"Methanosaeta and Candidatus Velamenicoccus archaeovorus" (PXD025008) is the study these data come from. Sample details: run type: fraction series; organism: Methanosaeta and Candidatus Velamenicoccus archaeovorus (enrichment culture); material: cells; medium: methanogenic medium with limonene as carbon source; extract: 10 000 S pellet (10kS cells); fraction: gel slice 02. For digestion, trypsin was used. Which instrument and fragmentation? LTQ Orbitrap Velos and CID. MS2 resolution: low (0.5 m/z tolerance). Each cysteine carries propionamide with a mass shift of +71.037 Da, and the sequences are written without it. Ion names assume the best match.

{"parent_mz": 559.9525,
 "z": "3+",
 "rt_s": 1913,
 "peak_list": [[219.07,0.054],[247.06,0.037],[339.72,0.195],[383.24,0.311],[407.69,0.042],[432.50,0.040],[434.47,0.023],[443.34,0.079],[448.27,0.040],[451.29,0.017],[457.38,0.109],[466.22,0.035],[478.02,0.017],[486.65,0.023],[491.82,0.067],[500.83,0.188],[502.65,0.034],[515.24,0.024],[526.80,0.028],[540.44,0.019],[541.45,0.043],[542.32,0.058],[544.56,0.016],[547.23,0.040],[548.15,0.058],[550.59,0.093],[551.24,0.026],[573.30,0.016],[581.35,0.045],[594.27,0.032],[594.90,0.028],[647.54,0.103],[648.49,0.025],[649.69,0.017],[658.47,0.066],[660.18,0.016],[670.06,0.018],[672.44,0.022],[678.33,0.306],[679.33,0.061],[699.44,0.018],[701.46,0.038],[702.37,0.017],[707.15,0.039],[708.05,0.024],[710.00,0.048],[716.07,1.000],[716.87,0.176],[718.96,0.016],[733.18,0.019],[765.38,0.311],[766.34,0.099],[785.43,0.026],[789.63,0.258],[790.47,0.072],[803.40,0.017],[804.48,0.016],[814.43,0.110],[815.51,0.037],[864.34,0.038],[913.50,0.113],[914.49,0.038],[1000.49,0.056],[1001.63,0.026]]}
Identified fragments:
- y3, 466.22
- y4, 581.35
- y5, 678.33
- y5++, 339.72
- y6, 765.38
- y6++, 383.24
- y7, 864.34
- b5, 515.24
- b7, 701.46
- b8, 814.43
- b8++, 407.69
- b9, 913.50
- b9++, 457.38
- b10, 1000.49
- b10++, 500.83
- b7 M+1, 702.37
- y6 M+1, 766.34
- b8 M+1, 815.51
- b9 M+1, 914.49
- b10 M+1, 1001.63
Suggested sequence: LKGSEADLVSPDYQR
How sure: 99%
Mods: none
Molecular formula: C72H116N20O26
Calculated monoisotopic mass: 1676.8370 Da
Mass error: -0.8 ppm
Share of listed intensity explained: 42%
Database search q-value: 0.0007
Precursor neutral mass: 1676.836 Da
Order not fixed by the main ion series: L1-E5, A6-D7, Y13-R15